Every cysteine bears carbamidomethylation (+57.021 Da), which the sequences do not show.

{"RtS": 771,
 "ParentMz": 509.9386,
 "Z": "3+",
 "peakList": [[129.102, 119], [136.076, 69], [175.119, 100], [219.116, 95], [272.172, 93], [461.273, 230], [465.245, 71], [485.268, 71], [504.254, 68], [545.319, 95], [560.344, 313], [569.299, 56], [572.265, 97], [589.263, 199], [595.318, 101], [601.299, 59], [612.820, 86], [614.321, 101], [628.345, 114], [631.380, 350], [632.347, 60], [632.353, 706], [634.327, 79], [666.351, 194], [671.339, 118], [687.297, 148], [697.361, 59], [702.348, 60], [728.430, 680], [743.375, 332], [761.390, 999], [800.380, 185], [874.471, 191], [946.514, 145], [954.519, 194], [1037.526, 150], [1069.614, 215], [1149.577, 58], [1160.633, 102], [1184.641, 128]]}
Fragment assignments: 461.273 [y5], 560.344 [y6], 631.380 [y7], 728.430 [y8], 485.268 [b5], 614.321 [b6], 671.339 [b7], 800.380 [b8], 129.102 [y1-H2O]
Candidates:
- LDKGAEGEPAVSGGLK (fairly high)
Modified residues: none
Monoisotopic mass: 1526.7940 Da
Explained intensity: 30%
Backbone bonds with an ion: 7 of 15
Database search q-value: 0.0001
Organism: Chlamydomonas reinhardtii
Observed mass: 1526.794 Da
Order not shown by the fragments: L1-A5, S12-K16

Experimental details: organism=Chlamydomonas reinhardtii. Recorded for this sample: material: cells, membrane-enriched pellet; treatment: control (UV-B blocked); time: 16 h; medium: High Salt Medium. Digestion was done with trypsin. The mass spectrometer was Q Exactive HF.